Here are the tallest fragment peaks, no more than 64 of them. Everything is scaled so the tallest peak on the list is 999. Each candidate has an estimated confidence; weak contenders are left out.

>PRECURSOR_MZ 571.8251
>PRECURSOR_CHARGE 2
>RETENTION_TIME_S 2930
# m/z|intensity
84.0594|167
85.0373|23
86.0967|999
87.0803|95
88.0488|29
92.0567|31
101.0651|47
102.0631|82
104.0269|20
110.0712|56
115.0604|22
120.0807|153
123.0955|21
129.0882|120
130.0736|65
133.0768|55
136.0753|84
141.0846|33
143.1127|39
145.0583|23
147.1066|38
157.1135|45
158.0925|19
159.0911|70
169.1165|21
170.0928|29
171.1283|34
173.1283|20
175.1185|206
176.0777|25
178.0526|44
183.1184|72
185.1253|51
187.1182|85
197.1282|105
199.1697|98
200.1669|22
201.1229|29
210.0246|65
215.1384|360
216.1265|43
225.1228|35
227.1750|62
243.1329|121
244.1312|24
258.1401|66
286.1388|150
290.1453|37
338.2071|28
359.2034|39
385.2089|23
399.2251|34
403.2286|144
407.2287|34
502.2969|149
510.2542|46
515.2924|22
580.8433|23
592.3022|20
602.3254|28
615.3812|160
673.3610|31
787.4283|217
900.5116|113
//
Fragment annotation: 175.12 [y1] | 290.15 [y2] | 403.23 [y3] | 502.30 [y4] | 615.38 [y5] | 787.43 [y6] | 900.51 [y7] | 243.13 [b2] | 158.09 [y1-NH3] | 385.21 [y6-H2O++] | 225.12 [b2-H2O] | 338.21 [b3-H2O] | 510.25 [b4-H2O] | 215.14 [a2] | 227.18 [II internal] | 286.14 [ID[Carbamidomethyl] internal] | 399.23 [IID[Carbamidomethyl] internal] | 86.10 [immonium L/I]
Assignment: EIID[Carbamidomethyl]LVLDR
Confidence: probable, 90%
Molecular formula: C50H87N13O17
Calculated mass: 1141.6343 Da
Precursor mass error: +1.2 ppm
Share of listed intensity explained: 55%
Precursor neutral mass: 1141.636 Da
Order taken from the database: E1-I2

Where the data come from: Origin (species): Mus musculus. Experimental condition: extract: anti-Kv1.2 immunoprecipitate (CHAPS-solubilised). Digested with trypsin. Instrument used: Q Exactive.